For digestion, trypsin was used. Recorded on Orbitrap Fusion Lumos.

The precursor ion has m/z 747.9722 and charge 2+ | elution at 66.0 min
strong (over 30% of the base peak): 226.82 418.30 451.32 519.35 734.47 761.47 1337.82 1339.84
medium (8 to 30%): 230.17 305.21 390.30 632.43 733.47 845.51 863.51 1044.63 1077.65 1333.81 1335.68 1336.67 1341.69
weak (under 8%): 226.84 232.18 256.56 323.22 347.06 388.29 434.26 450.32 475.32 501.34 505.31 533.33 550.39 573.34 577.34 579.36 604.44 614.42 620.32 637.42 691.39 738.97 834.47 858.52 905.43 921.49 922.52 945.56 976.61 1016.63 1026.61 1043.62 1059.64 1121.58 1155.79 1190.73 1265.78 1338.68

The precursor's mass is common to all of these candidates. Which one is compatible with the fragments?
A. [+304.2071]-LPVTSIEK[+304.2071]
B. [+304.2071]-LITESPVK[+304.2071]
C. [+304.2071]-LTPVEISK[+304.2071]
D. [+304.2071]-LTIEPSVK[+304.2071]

Option D. Matched b and y fragment ions: 5 for A, 10 for B, 6 for C and 14 for D.

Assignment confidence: 0.99
Peaks accounted for: 305.21 -> intact tag | 390.30 -> a1 | 418.30 -> b1 | 451.32 -> y1 | 501.34 -> b2-H2O | 519.35 -> b2 | 550.39 -> y2 | 604.44 -> a3 | 614.42 -> b3-H2O | 632.43 -> b3 | 637.42 -> y3 | 733.47 -> a4 | 734.47 -> y4 | 738.97 -> p-H2O^2+ | 761.47 -> b4 | 845.51 -> y5-H2O | 858.52 -> b5 | 863.51 -> y5 | 945.56 -> b6 | 976.61 -> y6 | 1016.63 -> a7 | 1026.61 -> b7-H2O | 1044.63 -> b7 | 1059.64 -> y7-H2O | 1077.65 -> y7